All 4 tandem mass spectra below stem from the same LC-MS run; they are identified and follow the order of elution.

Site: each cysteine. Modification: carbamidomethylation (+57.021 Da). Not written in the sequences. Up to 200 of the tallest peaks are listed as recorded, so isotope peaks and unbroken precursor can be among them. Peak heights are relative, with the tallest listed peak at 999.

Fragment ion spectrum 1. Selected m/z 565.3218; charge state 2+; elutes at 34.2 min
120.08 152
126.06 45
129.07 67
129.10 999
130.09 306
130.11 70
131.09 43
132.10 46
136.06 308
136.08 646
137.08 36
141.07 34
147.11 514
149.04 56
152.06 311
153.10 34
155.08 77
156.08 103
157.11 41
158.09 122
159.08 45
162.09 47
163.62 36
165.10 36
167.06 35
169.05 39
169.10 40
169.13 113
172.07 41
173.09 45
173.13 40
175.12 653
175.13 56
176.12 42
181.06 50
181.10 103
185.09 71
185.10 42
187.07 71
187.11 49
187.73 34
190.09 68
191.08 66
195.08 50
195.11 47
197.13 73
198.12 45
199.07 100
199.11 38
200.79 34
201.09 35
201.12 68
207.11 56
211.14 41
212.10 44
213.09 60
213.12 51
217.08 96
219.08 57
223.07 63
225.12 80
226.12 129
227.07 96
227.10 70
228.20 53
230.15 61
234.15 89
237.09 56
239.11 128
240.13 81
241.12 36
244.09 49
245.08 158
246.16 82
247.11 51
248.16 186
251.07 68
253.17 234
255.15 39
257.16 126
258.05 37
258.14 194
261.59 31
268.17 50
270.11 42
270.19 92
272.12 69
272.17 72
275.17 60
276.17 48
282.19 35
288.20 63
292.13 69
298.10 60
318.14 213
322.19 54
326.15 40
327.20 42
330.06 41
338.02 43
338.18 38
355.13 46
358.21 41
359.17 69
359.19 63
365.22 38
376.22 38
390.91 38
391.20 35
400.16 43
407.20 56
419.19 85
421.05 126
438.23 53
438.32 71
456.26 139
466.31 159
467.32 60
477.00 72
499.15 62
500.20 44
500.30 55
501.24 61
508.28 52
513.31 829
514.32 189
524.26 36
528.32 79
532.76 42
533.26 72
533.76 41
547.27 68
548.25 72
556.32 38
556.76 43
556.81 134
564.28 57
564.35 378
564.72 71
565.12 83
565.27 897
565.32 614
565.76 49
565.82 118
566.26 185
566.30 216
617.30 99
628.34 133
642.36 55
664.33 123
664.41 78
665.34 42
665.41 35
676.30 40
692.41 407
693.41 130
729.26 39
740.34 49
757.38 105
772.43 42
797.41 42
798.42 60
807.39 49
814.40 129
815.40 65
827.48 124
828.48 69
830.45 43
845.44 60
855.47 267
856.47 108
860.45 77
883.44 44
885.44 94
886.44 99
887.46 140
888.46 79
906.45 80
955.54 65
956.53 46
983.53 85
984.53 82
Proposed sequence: IRPVPEYQK
Probability correct: 99%
Intensity explained: 33%
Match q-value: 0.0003
Ion assignments: 129.10 -> y(1)-H2O, 130.09 -> y(1)-NH3, 130.11 -> y(1)-H2O isotope, 131.09 -> y(1)-NH3 isotope, 136.08 -> immonium Y, 137.08 -> immonium Y isotope, 147.11 -> y(1), 253.17 -> b(2)-NH3, 257.16 -> y(2)-H2O, 258.14 -> y(2)-NH3, 270.19 -> b(2), 275.17 -> y(2), 282.19 -> b(5)^2, 438.23 -> y(3), 438.32 -> a(4), 466.31 -> b(4), 467.32 -> b(4) isotope, 556.32 -> precursor-H2O^2, 556.81 -> precursor-NH3^2, 565.32 -> precursor^2, 565.82 -> precursor^2 isotope, 664.33 -> y(5), 664.41 -> a(6), 665.41 -> a(6) isotope, 692.41 -> b(6), 693.41 -> b(6) isotope, 827.48 -> a(7), 828.48 -> a(7) isotope, 855.47 -> b(7), 856.47 -> b(7) isotope, 860.45 -> y(7), 955.54 -> a(8), 983.53 -> b(8), 984.53 -> b(8) isotope

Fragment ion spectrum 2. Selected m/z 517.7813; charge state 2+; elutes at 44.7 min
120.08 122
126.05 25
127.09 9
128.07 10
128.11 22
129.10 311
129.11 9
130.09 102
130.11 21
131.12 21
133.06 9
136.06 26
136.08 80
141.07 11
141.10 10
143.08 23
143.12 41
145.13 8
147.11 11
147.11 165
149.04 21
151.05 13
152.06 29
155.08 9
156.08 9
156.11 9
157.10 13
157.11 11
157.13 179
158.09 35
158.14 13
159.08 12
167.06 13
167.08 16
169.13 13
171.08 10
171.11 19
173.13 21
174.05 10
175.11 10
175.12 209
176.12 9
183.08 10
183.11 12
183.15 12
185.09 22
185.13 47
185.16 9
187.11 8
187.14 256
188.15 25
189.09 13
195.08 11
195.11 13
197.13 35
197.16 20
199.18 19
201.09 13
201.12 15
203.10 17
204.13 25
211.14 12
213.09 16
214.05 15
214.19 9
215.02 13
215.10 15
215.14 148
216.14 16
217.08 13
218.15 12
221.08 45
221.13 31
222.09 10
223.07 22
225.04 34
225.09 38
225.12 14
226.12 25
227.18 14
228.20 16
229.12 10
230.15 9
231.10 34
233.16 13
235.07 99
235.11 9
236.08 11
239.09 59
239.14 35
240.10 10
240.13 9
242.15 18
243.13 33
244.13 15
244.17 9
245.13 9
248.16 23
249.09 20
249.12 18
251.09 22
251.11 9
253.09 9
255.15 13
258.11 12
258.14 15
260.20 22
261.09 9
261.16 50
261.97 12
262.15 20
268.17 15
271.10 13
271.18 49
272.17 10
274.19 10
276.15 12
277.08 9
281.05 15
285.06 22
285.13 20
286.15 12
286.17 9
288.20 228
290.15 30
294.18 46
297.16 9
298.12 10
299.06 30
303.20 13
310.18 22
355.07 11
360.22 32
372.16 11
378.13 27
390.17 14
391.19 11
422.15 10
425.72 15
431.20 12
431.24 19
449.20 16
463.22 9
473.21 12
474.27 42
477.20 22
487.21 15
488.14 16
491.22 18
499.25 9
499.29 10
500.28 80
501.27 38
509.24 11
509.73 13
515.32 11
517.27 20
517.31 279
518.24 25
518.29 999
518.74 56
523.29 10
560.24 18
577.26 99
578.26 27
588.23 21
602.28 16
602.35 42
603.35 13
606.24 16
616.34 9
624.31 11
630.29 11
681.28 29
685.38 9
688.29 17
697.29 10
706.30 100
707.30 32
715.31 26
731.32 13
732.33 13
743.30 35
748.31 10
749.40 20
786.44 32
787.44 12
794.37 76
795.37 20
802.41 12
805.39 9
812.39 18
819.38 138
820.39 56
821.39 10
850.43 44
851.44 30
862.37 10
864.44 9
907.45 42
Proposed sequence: AITM[Oxidation]EIVNK
Probability correct: 99%
Intensity explained: 16%
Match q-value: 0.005
Ion assignments: 129.10 -> y(1)-H2O, 130.09 -> y(1)-NH3, 130.11 -> y(1)-H2O isotope, 147.11 -> y(1), 157.13 -> a(2), 158.14 -> a(2) isotope, 185.13 -> b(2), 244.13 -> y(2)-NH3, 261.16 -> y(2), 268.17 -> b(3)-H2O, 286.17 -> b(3), 360.22 -> y(3), 425.72 -> y(7)^2, 602.35 -> y(5), 603.35 -> y(5) isotope, 685.38 -> y(6)-CH4SO, 850.43 -> y(7), 851.44 -> y(7) isotope

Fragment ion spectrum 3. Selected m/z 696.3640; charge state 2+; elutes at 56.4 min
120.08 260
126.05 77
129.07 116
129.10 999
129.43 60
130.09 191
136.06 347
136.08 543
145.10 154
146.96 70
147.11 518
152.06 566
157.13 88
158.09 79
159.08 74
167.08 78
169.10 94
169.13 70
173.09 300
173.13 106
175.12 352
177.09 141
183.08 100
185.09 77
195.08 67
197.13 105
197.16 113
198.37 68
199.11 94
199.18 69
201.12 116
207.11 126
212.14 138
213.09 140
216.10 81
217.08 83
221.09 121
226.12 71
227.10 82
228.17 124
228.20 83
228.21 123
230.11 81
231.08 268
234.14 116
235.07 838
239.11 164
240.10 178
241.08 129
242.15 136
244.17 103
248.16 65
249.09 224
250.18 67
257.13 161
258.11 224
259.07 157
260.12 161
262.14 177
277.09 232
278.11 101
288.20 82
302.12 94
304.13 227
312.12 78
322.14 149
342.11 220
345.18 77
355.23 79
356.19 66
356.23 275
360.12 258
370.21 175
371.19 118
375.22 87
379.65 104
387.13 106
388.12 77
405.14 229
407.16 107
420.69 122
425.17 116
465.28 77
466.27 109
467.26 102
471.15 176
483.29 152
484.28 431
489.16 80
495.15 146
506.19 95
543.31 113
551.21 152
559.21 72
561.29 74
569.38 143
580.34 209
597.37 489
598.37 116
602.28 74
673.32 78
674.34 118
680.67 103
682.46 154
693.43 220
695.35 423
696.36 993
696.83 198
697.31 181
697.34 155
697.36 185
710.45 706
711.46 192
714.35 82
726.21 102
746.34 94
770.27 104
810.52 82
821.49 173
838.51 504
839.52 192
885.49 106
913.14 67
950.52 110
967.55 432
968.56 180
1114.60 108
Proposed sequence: KVQQLLQEM[Oxidation]TAS
Probability correct: 99%
Intensity explained: 33%
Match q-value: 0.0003
Ion assignments: 159.08 -> y(2)-H2O, 177.09 -> y(2), 228.17 -> b(2), 260.12 -> y(3)-H2O, 355.23 -> internal QLL, 356.19 -> internal VQQ, 356.23 -> b(3), 370.21 -> internal QQL, 371.19 -> internal LQE, 387.13 -> internal QEM[Oxidation]-H2O, 405.14 -> internal QEM[Oxidation], 407.16 -> y(4)-H2O, 425.17 -> y(4), 467.26 -> b(4)-NH3, 483.29 -> internal QQLL, 484.28 -> b(4), 506.19 -> internal QEM[Oxidation]T, 569.38 -> a(5), 580.34 -> b(5)-NH3, 597.37 -> b(5), 598.37 -> b(5) isotope, 682.46 -> a(6), 693.43 -> b(6)-NH3, 696.36 -> precursor^2, 710.45 -> b(6), 711.46 -> b(6) isotope, 810.52 -> a(7), 821.49 -> b(7)-NH3, 838.51 -> b(7), 839.52 -> b(7) isotope, 950.52 -> b(8)-NH3, 967.55 -> b(8), 968.56 -> b(8) isotope

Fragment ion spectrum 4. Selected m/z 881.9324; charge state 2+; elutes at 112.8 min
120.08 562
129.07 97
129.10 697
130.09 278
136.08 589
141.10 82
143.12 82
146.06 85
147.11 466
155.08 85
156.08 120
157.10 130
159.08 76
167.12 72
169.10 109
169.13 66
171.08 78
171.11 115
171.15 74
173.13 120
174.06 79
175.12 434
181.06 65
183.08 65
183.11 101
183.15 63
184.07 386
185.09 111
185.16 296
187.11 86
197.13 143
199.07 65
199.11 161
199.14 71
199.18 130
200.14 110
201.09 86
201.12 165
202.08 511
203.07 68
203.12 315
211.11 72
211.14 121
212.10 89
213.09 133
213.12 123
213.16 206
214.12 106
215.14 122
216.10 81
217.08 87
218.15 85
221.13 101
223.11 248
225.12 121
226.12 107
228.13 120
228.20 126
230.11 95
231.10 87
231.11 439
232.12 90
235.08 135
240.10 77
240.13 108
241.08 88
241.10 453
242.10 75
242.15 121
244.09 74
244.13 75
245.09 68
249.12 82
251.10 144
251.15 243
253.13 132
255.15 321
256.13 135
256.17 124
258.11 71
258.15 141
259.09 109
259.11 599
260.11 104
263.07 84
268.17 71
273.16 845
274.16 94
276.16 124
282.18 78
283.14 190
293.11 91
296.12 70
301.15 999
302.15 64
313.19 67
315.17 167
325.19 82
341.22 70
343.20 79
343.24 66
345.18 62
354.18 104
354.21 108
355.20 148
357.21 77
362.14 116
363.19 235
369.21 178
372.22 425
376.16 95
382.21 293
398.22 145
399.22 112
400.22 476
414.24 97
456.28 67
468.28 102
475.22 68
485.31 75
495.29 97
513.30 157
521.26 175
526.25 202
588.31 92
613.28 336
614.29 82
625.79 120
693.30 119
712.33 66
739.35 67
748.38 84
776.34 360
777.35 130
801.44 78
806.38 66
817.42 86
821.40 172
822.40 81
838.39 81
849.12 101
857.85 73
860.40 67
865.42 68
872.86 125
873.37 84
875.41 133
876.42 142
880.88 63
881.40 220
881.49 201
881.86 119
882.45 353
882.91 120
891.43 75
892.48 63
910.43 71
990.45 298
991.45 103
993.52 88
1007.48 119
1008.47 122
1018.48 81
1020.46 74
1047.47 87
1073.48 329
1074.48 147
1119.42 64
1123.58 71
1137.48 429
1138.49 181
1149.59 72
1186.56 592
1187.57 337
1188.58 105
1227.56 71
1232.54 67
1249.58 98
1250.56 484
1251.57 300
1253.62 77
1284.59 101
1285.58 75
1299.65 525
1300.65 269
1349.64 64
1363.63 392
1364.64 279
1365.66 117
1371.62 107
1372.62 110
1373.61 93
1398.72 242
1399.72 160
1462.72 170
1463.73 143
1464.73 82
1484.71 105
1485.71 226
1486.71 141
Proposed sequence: GSGVVIIM[Oxidation]DVYSYSEK
Probability correct: 99%
Intensity explained: 44%
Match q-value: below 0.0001
Ion assignments: 129.10 -> y(1)-H2O, 130.09 -> y(1)-NH3, 136.08 -> immonium Y, 147.11 -> y(1), 184.07 -> b(3)-H2O, 202.08 -> b(3), 226.12 -> internal SGV-H2O, 244.13 -> internal SGV, 256.17 -> internal GVV, 258.15 -> y(2)-H2O, 273.16 -> a(4), 274.16 -> a(4) isotope, 276.16 -> y(2), 283.14 -> b(4)-H2O, 301.15 -> b(4), 302.15 -> b(4) isotope, 343.20 -> internal SGVV, 345.18 -> y(3)-H2O, 362.14 -> internal M[Oxidation]DV, 363.19 -> y(3), 372.22 -> a(5), 376.16 -> internal IM[Oxidation]D, 382.21 -> b(5)-H2O, 400.22 -> b(5), 475.22 -> internal IM[Oxidation]DV, 485.31 -> a(6), 495.29 -> b(6)-H2O, 513.30 -> b(6), 526.25 -> y(4), 613.28 -> y(5), 614.29 -> y(5) isotope, 625.79 -> y(10)^2, 776.34 -> y(6), 777.35 -> y(6) isotope, 875.41 -> y(7), 876.42 -> y(7) isotope, 990.45 -> y(8), 991.45 -> y(8) isotope, 1073.48 -> y(9)-CH4SO, 1074.48 -> y(9)-CH4SO isotope, 1137.48 -> y(9), 1138.49 -> y(9) isotope, 1186.56 -> y(10)-CH4SO, 1187.57 -> y(10)-CH4SO isotope, 1188.58 -> y(10)-CH4SO 2nd isotope, 1232.54 -> y(10)-H2O, 1250.56 -> y(10), 1251.57 -> y(10) isotope, 1299.65 -> y(11)-CH4SO, 1300.65 -> y(11)-CH4SO isotope, 1398.72 -> y(12)-CH4SO, 1399.72 -> y(12)-CH4SO isotope, 1462.72 -> y(12), 1463.73 -> y(12) isotope, 1464.73 -> y(12) 2nd isotope

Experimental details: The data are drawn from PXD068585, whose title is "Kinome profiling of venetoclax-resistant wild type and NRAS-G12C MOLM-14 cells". Taxonomy: Homo sapiens. Sample conditions: strain: MOLM-14; material: cells; genotype: NRAS G12C; extract: multiplexed kinase inhibitor bead enrichment. The proteins underwent trypsin digestion. Which instrument and fragmentation? Q Exactive HF and HCD.